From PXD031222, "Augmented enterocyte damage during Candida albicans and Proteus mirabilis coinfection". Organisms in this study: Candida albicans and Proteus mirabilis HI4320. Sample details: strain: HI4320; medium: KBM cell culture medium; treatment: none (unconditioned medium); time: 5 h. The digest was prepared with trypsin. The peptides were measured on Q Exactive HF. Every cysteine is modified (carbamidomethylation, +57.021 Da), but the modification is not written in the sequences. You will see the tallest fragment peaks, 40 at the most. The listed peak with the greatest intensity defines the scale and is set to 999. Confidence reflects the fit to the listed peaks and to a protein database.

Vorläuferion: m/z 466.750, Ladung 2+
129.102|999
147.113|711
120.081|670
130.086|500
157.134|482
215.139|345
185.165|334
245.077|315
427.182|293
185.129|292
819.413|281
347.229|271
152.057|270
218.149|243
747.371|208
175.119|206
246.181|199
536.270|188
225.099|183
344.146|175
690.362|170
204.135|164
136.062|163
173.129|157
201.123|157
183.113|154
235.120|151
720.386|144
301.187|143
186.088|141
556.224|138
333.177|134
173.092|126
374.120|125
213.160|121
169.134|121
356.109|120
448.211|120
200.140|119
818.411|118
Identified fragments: y1+ +K 147.11, y2+ +V 246.18, y3+ +T 347.23, y6+ +DEV 690.36, y7+ +E 819.41, y1-H2O+ 129.10, y1-NH3+ 130.09, a2+ 215.14, internal DEV 344.15, internal EDE-H2O 356.11, internal EDE 374.12
Match: IEDEVTVK
Estimated confidence: 0.99
Chemical formula: C40H69N9O16 | Calculated mass: 931.4862 Da | Bonds covered: 5 of 7 | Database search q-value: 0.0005 | From protein: LexA repressor (lexA, B4EYR3) | Protein's organism: Proteus mirabilis | Precursor neutral mass: 931.485 Da